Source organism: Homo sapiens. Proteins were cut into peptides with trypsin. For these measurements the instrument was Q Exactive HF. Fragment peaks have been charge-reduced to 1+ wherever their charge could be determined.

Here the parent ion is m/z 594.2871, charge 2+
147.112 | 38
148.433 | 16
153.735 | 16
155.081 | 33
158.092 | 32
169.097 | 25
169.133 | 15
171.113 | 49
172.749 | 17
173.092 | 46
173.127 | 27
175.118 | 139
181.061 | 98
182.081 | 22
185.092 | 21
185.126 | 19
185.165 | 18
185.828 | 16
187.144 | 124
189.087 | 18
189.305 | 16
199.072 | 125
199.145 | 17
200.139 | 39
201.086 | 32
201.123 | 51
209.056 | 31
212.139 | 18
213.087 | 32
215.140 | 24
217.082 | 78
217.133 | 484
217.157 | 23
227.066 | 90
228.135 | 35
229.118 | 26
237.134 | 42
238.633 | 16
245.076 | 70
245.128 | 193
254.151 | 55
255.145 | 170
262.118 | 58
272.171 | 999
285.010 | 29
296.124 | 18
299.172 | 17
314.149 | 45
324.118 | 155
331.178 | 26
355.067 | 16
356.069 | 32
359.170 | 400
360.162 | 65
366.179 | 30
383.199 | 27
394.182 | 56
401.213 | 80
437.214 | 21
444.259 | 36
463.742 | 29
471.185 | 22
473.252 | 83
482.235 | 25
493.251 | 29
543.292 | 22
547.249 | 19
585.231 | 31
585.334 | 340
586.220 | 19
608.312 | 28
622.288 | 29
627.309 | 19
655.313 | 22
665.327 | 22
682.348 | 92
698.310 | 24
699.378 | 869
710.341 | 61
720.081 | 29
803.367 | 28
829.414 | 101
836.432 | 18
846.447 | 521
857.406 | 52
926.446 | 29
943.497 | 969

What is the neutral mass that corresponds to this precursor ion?
1186.560 Da, found by subtracting 1.00728 from the m/z and multiplying the difference by 2.

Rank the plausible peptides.
EDPFNIAEPR
Reliability: 99%
Alternatives: nothing close

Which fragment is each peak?
y1 175.12
y2 272.17
y3 401.21
y5 585.33
y6 699.38
y7 846.45
y8 943.50
b2 245.08
y1-17 158.09
y2-17 255.15
y3-18 383.20
y6-17 682.35
y7-17 829.41
y8-17^2 463.74
b2-18 227.07
b3-18 324.12
b4-18 471.19
b5-18 585.23
b6-18 698.31
a2 217.08
internal-AE-28 173.09
internal-DP-28 185.09
internal-IA 185.13
internal-NI-28 200.14
internal-AE 201.09
internal-DP 213.09
internal-PF-28 217.13
internal-NI 228.14
internal-PF 245.13
internal-FN 262.12
internal-NIA 299.17
internal-PFN 359.17
internal-PFNIA 543.29

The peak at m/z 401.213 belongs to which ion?
The annotation at m/z 401.213 is y3, which stands for the last 3 residues (EPR), charge 1+.

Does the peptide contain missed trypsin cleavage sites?
None present.

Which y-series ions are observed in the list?
y1, y2, y3, y5, y6, y7 and y8.

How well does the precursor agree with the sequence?
The m/z calculates to 594.2882, so the error is -1.9 ppm.